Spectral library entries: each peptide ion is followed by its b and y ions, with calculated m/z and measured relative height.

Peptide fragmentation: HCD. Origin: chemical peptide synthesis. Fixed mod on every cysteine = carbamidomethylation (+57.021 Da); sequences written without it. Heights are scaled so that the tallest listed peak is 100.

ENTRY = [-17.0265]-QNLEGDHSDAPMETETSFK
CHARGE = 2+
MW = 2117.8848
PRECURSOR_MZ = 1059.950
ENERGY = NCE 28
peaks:
147.113; 15.0 <y1>
294.181; 40.0 <y2>
339.166; 11.0 <b3>
381.213; 35.0 <y3>
482.261; 43.0 <y4>
611.304; 19.0 <y5>
712.351; 48.0 <y6>
740.325; 60.0 <y13(2+)>
777.316; 47.0 <b7>
797.838; 14.0 <y14(2+)>
826.349; 57.0 <y15(2+)>
841.394; 17.0 <y7>
864.348; 26.0 <b8>
890.870; 24.0 <y16(2+)>
979.375; 71.0 <b9>
1069.487; 100.0 <y9>
1140.524; 52.0 <y10>
1255.551; 34.0 <y11>
1278.505; 18.0 <b12>
1342.583; 61.0 <y12>
1407.548; 26.0 <b13>
1479.642; 12.0 <y13>
$$$$

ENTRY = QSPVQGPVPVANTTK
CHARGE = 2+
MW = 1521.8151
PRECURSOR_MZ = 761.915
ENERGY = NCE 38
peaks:
147.113; 11.0 <y1>
216.098; 12.0 <b2>
248.160; 11.0 <y2>
313.151; 7.0 <b3>
349.208; 9.0 <y3>
365.708; 5.0 <y7(2+)>
412.219; 5.0 <b4>
463.251; 18.0 <y4>
534.288; 29.0 <y5>
540.278; 2.0 <b5>
633.357; 4.0 <y6>
730.409; 100.0 <y7>
829.478; 4.0 <y8>
926.531; 15.0 <y9>
983.552; 31.0 <y10>
1111.611; 2.0 <y11>
1210.679; 2.0 <y12>
1307.732; 3.0 <y13>
$$$$

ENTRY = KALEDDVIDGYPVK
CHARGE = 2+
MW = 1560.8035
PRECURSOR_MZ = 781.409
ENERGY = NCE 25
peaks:
343.234; 100.0 <y3>
563.319; 100.0 <y5>
999.499; 66.7 <b9>
1219.584; 66.7 <b11>
1362.679; 33.3 <y12>
$$$$

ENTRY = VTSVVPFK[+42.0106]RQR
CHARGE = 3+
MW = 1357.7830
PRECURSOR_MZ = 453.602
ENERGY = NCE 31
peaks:
175.119; 5.0 <y1>
201.123; 7.0 <b2>
288.155; 3.0 <b3>
437.256; 24.0 <y6(2+)>
486.791; 18.0 <y7(2+)>
536.325; 12.0 <y8(2+)>
579.841; 100.0 <y9(2+)>
630.365; 70.0 <y10(2+)>
873.505; 8.0 <y6>
$$$$

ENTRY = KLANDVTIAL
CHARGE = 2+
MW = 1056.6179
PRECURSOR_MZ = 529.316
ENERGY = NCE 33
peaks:
132.102; 77.0 <y1>
203.139; 81.0 <y2>
242.186; 3.0 <b2>
313.223; 5.0 <b3>
316.223; 2.0 <y3>
321.184; 4.0 <b6(2+)>
371.708; 14.0 <b7(2+)>
542.293; 22.0 <b5>
641.362; 29.0 <b6>
742.409; 100.0 <b7>
855.493; 68.0 <b8>
926.531; 22.0 <b9>
$$$$

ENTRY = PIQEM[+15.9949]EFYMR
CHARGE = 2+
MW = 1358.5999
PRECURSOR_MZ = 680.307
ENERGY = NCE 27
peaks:
175.119; 14.0 <y1>
211.144; 44.0 <b2>
306.159; 15.0 <y2>
339.203; 31.0 <b3>
468.245; 7.0 <b4>
469.223; 18.0 <y3>
575.239; 25.0 <y8(2+)>
616.291; 16.0 <y4>
631.781; 16.0 <y9(2+)>
745.334; 15.0 <y5>
892.369; 18.0 <y6>
1021.412; 48.0 <y7>
1149.470; 100.0 <y8>
1262.554; 6.0 <y9>
$$$$

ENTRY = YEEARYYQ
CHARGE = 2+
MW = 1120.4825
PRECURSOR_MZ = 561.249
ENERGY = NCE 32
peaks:
147.076; 18.0 <y1>
293.113; 23.0 <b2>
629.304; 7.0 <y4>
700.341; 31.0 <y5>
812.357; 20.0 <b6>
829.384; 100.0 <y6>
958.427; 50.0 <y7>
975.421; 8.0 <b7>
$$$$

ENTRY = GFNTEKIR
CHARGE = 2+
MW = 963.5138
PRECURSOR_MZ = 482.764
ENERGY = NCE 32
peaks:
175.119; 30.0 <y1>
205.097; 34.0 <b2>
288.203; 16.0 <y2>
319.140; 7.0 <b3>
323.698; 11.0 <y5(2+)>
380.719; 42.0 <y6(2+)>
416.298; 33.0 <y3>
420.188; 4.0 <b4>
454.253; 18.0 <y7(2+)>
545.341; 43.0 <y4>
646.388; 68.0 <y5>
760.431; 100.0 <y6>
790.409; 2.0 <b7>
$$$$

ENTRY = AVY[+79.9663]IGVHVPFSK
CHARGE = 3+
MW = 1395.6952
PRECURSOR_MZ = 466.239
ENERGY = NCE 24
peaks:
147.113; 3.0 <y1>
171.113; 11.0 <b2>
234.145; 5.0 <y2>
357.700; 6.0 <y6(2+)>
410.691; 19.0 <b7(2+)>
414.142; 8.0 <b3>
435.745; 10.0 <y8(2+)>
460.225; 6.0 <b8(2+)>
478.266; 23.0 <y4>
492.287; 11.0 <y9(2+)>
577.334; 6.0 <y5>
584.248; 3.0 <b5>
613.802; 100.0 <y10(2+)>
663.336; 19.0 <y11(2+)>
683.316; 2.0 <b6>
714.393; 5.0 <y6>
820.375; 3.0 <b7>
870.483; 5.0 <y8>
919.444; 2.0 <b8>
$$$$

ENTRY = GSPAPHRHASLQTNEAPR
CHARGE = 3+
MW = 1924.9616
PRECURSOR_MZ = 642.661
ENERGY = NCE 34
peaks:
175.119; 13.0 <y1>
242.114; 16.0 <b3>
272.172; 4.0 <y2>
313.151; 3.0 <b4>
343.209; 12.0 <y3>
456.233; 4.0 <b9(2+)>
499.749; 6.0 <b10(2+)>
586.294; 12.0 <y5>
620.321; 4.0 <b12(2+)>
687.342; 28.0 <y6>
690.361; 5.0 <y12(2+)>
758.890; 12.0 <y13(2+)>
807.416; 100.0 <y14(2+)>
815.401; 18.0 <y7>
842.935; 27.0 <y15(2+)>
891.461; 22.0 <y16(2+)>
928.485; 11.0 <y8>
1015.517; 17.0 <y9>
1086.554; 4.0 <y10>
$$$$

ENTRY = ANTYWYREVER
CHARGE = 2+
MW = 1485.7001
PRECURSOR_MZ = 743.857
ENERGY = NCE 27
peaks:
175.119; 100.0 <y1>
287.135; 32.0 <b3>
304.162; 2.0 <y2>
403.230; 34.0 <y3>
450.198; 9.0 <b4>
519.262; 5.0 <y7(2+)>
532.273; 13.0 <y4>
592.280; 3.0 <b9(2+)>
600.793; 11.0 <y8(2+)>
636.278; 8.0 <b5>
651.317; 11.0 <y9(2+)>
688.374; 2.0 <y5>
708.339; 3.0 <y10(2+)>
851.437; 2.0 <y6>
955.442; 6.0 <b7>
1084.485; 17.0 <b8>
1183.553; 28.0 <b9>
1312.596; 60.0 <b10>
$$$$